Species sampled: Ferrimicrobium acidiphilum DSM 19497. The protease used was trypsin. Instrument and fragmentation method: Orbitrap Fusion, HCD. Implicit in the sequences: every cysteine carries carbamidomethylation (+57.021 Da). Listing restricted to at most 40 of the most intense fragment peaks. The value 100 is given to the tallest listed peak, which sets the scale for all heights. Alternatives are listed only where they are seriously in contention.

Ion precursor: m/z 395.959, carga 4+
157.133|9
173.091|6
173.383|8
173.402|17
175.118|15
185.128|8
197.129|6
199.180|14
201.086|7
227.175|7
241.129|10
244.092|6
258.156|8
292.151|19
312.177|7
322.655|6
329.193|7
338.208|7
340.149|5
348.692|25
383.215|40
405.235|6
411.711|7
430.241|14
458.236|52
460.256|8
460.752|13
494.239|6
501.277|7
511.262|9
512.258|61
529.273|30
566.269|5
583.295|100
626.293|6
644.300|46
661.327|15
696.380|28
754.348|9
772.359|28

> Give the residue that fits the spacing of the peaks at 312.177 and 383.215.
The step is 71.038; alanine (A) has residue mass 71.037 and matches it.

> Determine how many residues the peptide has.
14 residues in total.

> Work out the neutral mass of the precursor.
Neutral mass: 1579.807 Da; formula: (m/z − 1.00728) × 4.

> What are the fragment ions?
175.118 y1, 312.177 y2, 383.215 y3, 512.258 y4, 583.295 y5, 292.151 y5 2+, 696.380 y6, 348.692 y6 2+, 405.235 y7 2+, 258.156 b2, 329.193 b3, 458.236 b4, 529.273 b5, 644.300 b6, 322.655 b6 2+, 772.359 b7, 566.269 y5-NH3, 460.256 y8-H2O 2+, 460.752 y8-NH3 2+, 241.129 b2-NH3, 511.262 b5-H2O, 626.293 b6-H2O, 754.348 b7-H2O, 430.241 a4, 501.277 a5, 157.133 internal LA-CO, 173.091 internal AE-CO, 185.128 internal LA, 199.180 internal LL-CO, 201.086 internal AE, 227.175 internal LL, 244.092 internal DQ

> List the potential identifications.
TRAEADQLLAEAHR - 99%

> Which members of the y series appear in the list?
y1, y2, y3, y4, y5, y6 and y7.

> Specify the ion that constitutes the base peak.
m/z: 583.295 | Ion: y5 | Description: the last 5 residues (AEAHR), charge 1+